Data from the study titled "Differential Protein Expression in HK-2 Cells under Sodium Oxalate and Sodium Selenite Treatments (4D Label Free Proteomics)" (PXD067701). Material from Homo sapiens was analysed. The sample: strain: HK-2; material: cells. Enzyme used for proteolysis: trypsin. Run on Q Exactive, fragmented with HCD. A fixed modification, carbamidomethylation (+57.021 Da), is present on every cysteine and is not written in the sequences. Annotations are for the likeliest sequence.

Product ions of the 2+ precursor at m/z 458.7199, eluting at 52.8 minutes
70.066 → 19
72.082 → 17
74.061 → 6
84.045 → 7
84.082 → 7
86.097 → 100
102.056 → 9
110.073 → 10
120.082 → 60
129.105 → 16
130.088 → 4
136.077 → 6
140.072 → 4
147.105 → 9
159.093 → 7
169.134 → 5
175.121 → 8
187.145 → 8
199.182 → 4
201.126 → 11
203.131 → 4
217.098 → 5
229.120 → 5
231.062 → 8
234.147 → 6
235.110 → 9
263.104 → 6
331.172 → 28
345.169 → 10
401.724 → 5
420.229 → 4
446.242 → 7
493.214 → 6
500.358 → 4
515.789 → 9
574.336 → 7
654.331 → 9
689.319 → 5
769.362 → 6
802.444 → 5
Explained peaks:
234.15 y2 +SK
420.23 y3 +W
654.33 y5 +FS
769.36 y6 +D
263.10 b2 +FD
129.11 y1-H2O
130.09 y1-NH3
235.11 a2
84.08 Imm-K-NH3
120.08 Imm-F
159.09 Imm-W
Interpretation: FDFSWSK (confidence 0.60)
Neutral mass: 915.425 Da